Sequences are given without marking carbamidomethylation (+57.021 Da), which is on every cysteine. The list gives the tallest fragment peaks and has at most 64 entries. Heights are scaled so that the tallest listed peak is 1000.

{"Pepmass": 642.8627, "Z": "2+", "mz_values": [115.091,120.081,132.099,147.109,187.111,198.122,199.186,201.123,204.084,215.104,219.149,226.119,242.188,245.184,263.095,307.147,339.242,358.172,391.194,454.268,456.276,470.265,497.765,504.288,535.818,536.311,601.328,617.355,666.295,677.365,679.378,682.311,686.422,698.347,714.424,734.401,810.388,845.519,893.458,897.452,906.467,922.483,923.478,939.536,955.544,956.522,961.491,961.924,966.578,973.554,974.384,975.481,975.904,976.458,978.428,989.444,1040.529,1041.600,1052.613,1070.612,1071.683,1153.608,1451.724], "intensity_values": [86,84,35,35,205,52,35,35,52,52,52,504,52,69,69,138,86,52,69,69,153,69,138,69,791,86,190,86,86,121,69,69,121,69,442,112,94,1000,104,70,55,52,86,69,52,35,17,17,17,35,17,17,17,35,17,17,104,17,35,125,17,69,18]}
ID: DVPQPLKDFLL
How sure: 99%
Error: -1.3 ppm
Share of listed intensity explained: 47%
From protein: TBC1 domain family member 21 (TBC1D21, A0A8D1GYC4)
Protein's organism: Sus scrofa
Order not shown by the fragments: D1-V2, P5-D8
What each peak is: 120.081: immonium F, 132.099: y1, 187.111: a2, 215.104: b2, 245.184: y2, 391.194: int. KDF, 535.818: y9++, 601.328: int. PLKDF, 617.355: y5-H2O, 845.519: y7, 893.458: b8, 955.544: y8-H2O, 956.522: y8-NH3, 973.554: y8, 1040.529: b9, 1052.613: y9-H2O, 1070.612: y9, 1153.608: b10

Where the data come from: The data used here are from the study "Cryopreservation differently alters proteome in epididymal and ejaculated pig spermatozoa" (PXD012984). Material from Sus scrofa domesticus was analysed. Conditions of this sample: material: spermatozoa. Digestion protease: trypsin. Acquisition was done on TripleTOF 5600.